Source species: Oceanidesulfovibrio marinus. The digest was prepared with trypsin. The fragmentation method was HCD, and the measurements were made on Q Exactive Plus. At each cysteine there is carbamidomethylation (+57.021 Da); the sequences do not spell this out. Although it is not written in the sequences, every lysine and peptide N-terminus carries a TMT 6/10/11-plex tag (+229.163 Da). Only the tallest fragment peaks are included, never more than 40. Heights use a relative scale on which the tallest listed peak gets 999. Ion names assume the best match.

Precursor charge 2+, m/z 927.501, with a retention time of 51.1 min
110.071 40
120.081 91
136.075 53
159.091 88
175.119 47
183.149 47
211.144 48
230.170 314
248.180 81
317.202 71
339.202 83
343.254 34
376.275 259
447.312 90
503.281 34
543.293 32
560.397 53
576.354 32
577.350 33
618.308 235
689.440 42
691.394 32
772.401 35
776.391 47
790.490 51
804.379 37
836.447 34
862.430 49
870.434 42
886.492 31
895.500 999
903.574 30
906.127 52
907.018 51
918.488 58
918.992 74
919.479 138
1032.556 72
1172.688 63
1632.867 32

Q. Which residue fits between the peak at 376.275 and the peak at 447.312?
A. Peak-to-peak difference 71.037; matches alanine (A), residue mass 71.037.

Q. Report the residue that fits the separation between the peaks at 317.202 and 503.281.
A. Measured gap 186.079 versus residue mass 186.079: a match to tryptophan (W).

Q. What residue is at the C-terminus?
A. K, that is, lysine.

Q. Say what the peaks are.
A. 376.275 y1 | 447.312 y2 | 560.397 y3 | 689.440 y4 | 790.490 y5 | 903.574 y6 | 317.202 b1 | 503.281 b2 | 618.308 b3 | 1172.688 y8-CH4SO | 895.500 p-CH4SO²⁺ | 918.488 p-H2O²⁺ | 159.091 imm. W | 230.170 tag ion | 918.992 p-H2O²⁺ 13C

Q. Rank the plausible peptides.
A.
- SWDWM[+15.9949]ITEIAK, probability 99%

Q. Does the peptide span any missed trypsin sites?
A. It has none.

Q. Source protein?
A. Formate dehydrogenase-N subunit alpha (fdnG, A0A6P1ZH23), residues 122 to 132.

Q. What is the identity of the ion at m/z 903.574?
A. The ion observed at m/z 903.574 is y6. It represents the last 6 residues (ITEIAK), charge 1+.